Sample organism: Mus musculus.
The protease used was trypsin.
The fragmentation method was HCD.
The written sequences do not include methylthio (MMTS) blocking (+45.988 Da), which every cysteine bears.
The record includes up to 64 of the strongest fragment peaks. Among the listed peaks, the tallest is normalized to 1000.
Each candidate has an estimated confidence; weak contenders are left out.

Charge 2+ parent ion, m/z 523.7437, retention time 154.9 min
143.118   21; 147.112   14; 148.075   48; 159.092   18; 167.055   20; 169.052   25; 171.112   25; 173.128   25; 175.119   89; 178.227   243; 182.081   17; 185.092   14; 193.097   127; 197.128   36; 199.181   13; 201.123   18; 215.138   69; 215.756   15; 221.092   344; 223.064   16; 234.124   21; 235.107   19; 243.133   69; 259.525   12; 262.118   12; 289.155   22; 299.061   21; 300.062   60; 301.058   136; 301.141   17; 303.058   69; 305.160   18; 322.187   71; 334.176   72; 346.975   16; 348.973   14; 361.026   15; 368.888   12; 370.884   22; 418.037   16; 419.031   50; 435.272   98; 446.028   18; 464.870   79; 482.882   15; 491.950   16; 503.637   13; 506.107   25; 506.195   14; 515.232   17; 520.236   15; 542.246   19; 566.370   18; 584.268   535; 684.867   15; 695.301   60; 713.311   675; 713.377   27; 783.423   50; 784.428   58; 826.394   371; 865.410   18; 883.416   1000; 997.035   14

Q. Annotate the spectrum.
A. {"143.118": "GL-28 internal", "171.112": "GL internal", "175.119": "y1", "193.097": "a2", "215.138": "LE-28 internal", "221.092": "b2", "243.133": "LE internal", "305.160": "y2-17", "322.187": "y2", "334.176": "b3", "435.272": "y3", "515.232": "precursor-17^2+", "584.268": "y4", "695.301": "y5-18", "713.311": "y5", "826.394": "y6", "865.410": "y7-18", "883.416": "y7"}

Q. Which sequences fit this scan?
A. YGLECLFR (high, 99%)

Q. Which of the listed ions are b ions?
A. b2 and b3.

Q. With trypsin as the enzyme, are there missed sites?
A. No.

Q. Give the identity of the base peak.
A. The ion at m/z 883.416 is y7, corresponding to the last 7 residues (GLECLFR), charge 1+.

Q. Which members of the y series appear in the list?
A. y1, y2, y3, y4, y5, y6 and y7.